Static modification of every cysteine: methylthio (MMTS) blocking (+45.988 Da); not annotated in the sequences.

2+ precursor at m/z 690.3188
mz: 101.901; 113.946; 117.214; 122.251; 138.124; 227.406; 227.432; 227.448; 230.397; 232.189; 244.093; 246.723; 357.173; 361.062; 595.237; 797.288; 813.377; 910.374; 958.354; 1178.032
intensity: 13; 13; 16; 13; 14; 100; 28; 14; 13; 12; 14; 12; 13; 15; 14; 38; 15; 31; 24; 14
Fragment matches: {"b2+": 244.09, "b3+": 357.17, "y5+": 595.24, "y7+": 797.29, "y8+": 910.37}
Interpretation: ENLLLSDSPSCR [fairly high]
Chemical formula: C55H94N16O21S2; Calculated monoisotopic mass: 1378.6221 Da; Mass error: +0.7 ppm; Backbone bonds with an ion: 5 of 11; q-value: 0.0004; Source protein: Rho-associated protein kinase 2 (ROCK2, O75116); Residues: 418-429; Protein's organism: Homo sapiens; Measured neutral mass: 1378.623 Da

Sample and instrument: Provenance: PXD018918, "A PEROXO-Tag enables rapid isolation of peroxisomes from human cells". The sample derives from Homo sapiens. The sample: strain: HEK293T; material: whole-cell lysate; extract: none (whole-cell digest); pool: Control-PEROXO and HA-PEROXO cells combined, high pH fractionated. The sample was digested using trypsin. For these measurements the instrument was Q Exactive HF-X.